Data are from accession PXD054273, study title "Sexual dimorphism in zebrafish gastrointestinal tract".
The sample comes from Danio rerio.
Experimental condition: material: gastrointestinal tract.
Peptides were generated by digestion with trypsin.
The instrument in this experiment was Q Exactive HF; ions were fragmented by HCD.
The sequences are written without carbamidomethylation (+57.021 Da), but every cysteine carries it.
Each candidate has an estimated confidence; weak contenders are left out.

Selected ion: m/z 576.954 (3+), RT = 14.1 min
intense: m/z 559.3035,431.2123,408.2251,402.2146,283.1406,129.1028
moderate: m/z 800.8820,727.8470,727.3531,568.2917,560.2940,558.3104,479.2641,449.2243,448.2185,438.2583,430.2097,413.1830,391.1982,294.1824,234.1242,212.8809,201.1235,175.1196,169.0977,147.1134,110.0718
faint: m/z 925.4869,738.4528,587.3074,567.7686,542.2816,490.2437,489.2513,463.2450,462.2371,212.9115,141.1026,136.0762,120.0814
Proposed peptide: KFLEEHTHEQQFR
Match confidence: 0.85
Close rivals: KSFSQSSYLNKHM(+15.99)R, 0.05
More than one sequence is compatible with the scan.
Modified residues: none
Molecular formula: C77H113N23O23
Monoisotopic mass: 1727.8380 Da
Explained intensity: 11%
Backbone bonds with an ion: 3 of 12
From protein: Serpin B6 (serpinb1l3, Q7T309)
Organism: Danio rerio
Order not fixed by the main ion series: L3-F12
Assigned peaks (first sequence): 110.0718 imm H, 120.0814 imm F, 175.1196 y1, 560.2940 y4-18, 567.7686 b9-17^2, 727.3531 y11^2, 800.8820 y12^2